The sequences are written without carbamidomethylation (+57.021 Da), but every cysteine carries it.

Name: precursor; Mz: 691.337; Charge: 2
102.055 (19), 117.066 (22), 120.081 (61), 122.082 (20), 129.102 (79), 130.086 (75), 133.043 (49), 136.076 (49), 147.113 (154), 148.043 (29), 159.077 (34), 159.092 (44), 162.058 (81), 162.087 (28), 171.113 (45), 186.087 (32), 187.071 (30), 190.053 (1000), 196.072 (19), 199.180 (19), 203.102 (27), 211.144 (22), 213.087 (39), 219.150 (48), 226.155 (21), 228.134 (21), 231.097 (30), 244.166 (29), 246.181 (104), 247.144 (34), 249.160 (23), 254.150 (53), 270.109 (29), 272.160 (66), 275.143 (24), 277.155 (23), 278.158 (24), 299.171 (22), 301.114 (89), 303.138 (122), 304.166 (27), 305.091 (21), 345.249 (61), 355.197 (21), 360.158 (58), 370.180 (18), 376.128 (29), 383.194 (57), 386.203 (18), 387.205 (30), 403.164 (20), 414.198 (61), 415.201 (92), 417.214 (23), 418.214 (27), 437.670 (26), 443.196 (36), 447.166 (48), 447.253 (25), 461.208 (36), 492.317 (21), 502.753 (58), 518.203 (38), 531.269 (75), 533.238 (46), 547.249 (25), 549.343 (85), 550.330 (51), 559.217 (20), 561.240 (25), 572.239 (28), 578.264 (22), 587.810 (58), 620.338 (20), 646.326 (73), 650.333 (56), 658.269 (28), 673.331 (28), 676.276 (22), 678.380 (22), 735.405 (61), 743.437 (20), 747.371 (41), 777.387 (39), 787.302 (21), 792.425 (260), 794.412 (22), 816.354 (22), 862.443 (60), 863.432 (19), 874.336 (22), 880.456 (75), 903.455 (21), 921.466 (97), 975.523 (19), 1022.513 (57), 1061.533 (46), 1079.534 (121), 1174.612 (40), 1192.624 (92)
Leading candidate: [Acetyl]-M[Oxidation]LGTEGGEGFVVK - 99%
Modified residues: acetylation on the N-terminus and oxidation on M1
Share of listed intensity explained: 66%
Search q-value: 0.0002
Protein match: Heterogeneous nuclear ribonucleoprotein H (HNRNPH1, P31943)
Organism: Homo sapiens
Neutral mass: 1380.659 Da
Interpreted peaks:
147.113: y1
246.181: y2
345.249: y3
492.317: y4
549.343: y5
678.380: y6
735.405: y7
792.425: y8
921.466: y9
1022.513: y10
1079.534: y11
1192.624: y12
190.053: b1
303.138: b2
360.158: b3
461.208: b4
129.102: y1-H2O
130.086: y1-NH3
903.455: y9-H2O
502.753: y10-H2O(2+)
1061.533: y11-H2O
531.269: y11-H2O(2+)
1174.612: y12-H2O
587.810: y12-H2O(2+)
443.196: b4-H2O
572.239: b5-H2O
162.058: a1
275.143: a2
159.077: GT internal
171.113: LG internal
187.071: EG internal
203.102: TE-CO internal
213.087: TE-H2O internal
219.150: FV-CO internal
231.097: TE internal
247.144: FV internal
254.150: LGT-H2O internal
272.160: LGT internal
301.114: GGEG internal
304.166: GFV internal
102.055: E immonium
120.081: F immonium

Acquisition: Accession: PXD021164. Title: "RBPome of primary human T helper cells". Sample from Homo sapiens. The study maps RNA-binding proteins (the RBPome) of primary T helper cells by UV crosslinking followed by oligo-dT RNA interactome capture and orthogonal organic phase separation. This human RNA interactome capture subset compares UV-crosslinked with non-crosslinked CD4+ T cell blasts cultured under TH0 conditions from separate donors, plus one induced regulatory T cell sample. Sample conditions: material: induced regulatory CD4+ T cells; treatment: UV crosslinking; extract: oligo-dT RNA interactome capture eluate, RNase treated. For digestion, trypsin was used. Setup: Q Exactive HF, HCD.